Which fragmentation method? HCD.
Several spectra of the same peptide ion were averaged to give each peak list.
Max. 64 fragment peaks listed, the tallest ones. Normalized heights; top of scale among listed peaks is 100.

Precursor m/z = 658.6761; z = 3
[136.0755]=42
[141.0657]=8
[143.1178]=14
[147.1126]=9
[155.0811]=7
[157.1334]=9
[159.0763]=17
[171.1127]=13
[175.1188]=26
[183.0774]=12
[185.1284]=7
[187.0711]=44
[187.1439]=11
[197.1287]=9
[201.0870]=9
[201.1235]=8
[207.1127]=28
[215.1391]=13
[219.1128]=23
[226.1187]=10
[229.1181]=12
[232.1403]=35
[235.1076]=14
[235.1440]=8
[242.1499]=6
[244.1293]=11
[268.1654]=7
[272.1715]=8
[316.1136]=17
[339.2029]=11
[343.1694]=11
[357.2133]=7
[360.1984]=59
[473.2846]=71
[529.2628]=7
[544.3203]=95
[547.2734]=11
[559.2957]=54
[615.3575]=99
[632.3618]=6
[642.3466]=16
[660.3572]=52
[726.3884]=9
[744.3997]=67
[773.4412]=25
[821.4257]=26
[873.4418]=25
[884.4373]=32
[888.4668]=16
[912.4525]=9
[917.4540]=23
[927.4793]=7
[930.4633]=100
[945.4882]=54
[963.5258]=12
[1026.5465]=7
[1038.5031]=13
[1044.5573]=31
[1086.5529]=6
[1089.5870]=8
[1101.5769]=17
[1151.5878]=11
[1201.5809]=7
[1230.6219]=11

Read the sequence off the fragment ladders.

Neutral precursor mass: 1973.006 Da, from m/z 658.6761 at charge 3+.

The y series is read from the C-terminus and starts from water plus a proton (19.018):
y1 175.1188: +156.1010 = R
y2 232.1403: +57.0215 = G
y3 360.1984: +128.0581 = Q
y4 473.2846: +113.0862 = L/I
y5 544.3203: +71.0357 = A
y6 615.3575: +71.0372 = A
y7 744.3997: +129.0422 = E
y8 873.4418: +129.0421 = E
y9 930.4633: +57.0215 = G
y? 1086.5529: +156.0896 = a gap consistent with R, or G + V
y? 1201.5809: +115.0280 = D
Step from the last y ion to MH+: 772.43 = an open gap

b ions read from the N-terminal end; the starting point is a proton (1.007):
b2 244.1293: +243.1220 = a gap consistent with D + K, or R + S
b? 547.2734: +303.1441 = a gap consistent with M(+15.99) + R
b? 660.3572: +113.0838 = L/I
b? 773.4412: +113.0840 = L/I
b? 888.4668: +115.0256 = D
b? 945.4882: +57.0214 = G
b? 1044.5573: +99.0691 = V
b? 1101.5769: +57.0196 = G
b? 1230.6219: +129.0450 = E

Putting the steps together: [243.1220 Da][303.1441 Da]LLDGVGEEAALQGR. This is not a full sequence. L is written for L/I.

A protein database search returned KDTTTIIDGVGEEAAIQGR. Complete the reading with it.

KD accounts for the 243.1220 gap (calc. 243.122).
TTT accounts for the 303.1441 gap (calc. 303.143).
Whole peptide: calculated 1973.007 Da, measured 1973.006.

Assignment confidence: 99%
Peak annotations: 157.13 AI-CO internal | 159.08 GE-CO internal | 175.12 y1 | 183.08 EA-H2O internal | 185.13 AI internal | 187.07 GE internal | 187.14 TI-CO internal | 197.13 TI-H2O internal | 201.09 EA internal | 201.12 ID-CO internal | 215.14 TI internal | 226.12 b2-H2O | 229.12 ID internal | 232.14 y2 | 242.15 IQ internal | 244.13 b2 | 316.11 GEE internal | 343.17 y3-NH3 | 360.20 y3 | 473.28 y4 | 529.26 b5-H2O | 544.32 y5 | 547.27 b5 | 615.36 y6 | 632.36 a6 | 642.35 b6-H2O | 660.36 b6 | 726.39 y7-H2O | 744.40 y7 | 773.44 b7 | 873.44 y8 | 888.47 b8 | 912.45 y9-H2O | 927.48 b9-H2O | 930.46 y9 | 945.49 b9 | 1026.55 b10-H2O | 1044.56 b10 | 1086.55 y11 | 1101.58 b11 | 1201.58 y12 | 1230.62 b12